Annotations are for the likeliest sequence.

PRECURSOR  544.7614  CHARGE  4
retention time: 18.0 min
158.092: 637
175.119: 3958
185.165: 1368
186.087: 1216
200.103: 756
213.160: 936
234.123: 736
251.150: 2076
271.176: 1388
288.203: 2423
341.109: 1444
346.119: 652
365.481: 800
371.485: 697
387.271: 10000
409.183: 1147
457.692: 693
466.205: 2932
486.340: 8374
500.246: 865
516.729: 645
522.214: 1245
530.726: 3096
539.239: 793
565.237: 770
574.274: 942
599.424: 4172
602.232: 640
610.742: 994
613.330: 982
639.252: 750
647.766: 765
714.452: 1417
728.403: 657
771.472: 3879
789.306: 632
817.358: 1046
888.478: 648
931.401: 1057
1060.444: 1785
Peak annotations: {"175.119": "y1 +R", "288.203": "y2 +I", "387.271": "y3 +V", "486.340": "y4 +V", "599.424": "y5 +L", "714.452": "y6 +D", "771.472": "y7 +G", "251.150": "b2 +LH", "574.274": "b5 +AHD", "817.358": "b7 +EN", "409.183": "b7^2+", "931.401": "b8 +N", "466.205": "b8^2+", "1060.444": "b9 +E", "530.726": "b9^2+", "610.742": "b10^2+ +C(cam)", "639.252": "b11^2+ +G", "789.306": "b14^2+ +QGD", "158.092": "y1-NH3", "271.176": "y2-NH3", "457.692": "b8-NH3^2+", "522.214": "b9-NH3^2+", "602.232": "b10-NH3^2+", "185.165": "LV-CO internal", "186.087": "GQ internal", "213.160": "LV internal", "346.119": "C(cam)GQ internal"}
Match: LHAHDENNEC(cam)GQGDLVVIR
Chance of being right: 99%
Modifications: carbamidomethylation on C10
Formula: C89H142N30O32S
Theoretical neutral mass: 2175.0127 Da
Precursor error: +1.7 ppm
Explained intensity: 85%
Backbone bonds with an ion: 14 of 18
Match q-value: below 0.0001
From protein: Small ribosomal subunit protein uS17 (rpsQ, B6EPT4)
Organism: Aliivibrio salmonicida
Neutral mass: 2175.016 Da
Order not shown by the fragments: L1-H2, A3-D5, E6-N7

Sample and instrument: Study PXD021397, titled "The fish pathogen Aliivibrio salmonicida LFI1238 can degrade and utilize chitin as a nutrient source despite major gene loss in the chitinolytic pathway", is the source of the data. The material is from Aliivibrio salmonicida LFI1238. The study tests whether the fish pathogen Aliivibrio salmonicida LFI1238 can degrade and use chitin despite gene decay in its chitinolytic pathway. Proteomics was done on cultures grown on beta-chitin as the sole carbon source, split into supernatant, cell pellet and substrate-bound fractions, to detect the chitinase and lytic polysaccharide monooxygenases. Cultures in minimal medium with 1% beta-chitin harvested at mid-exponential phase; supernatant, pellet and chitin-bound fractions; BugBuster lysis, TCA precipitation, short SDS-gel cleanup, in-gel trypsin digestion, C18 ZipTip; label-free LC-MS/MS on Q Exactive. Sample details: strain: LFI1238; medium: minimal medium with 1% beta-chitin as sole carbon source; time: mid-exponential phase. The sample was digested using trypsin. The instrument was Q Exactive, and the fragmentation method was HCD.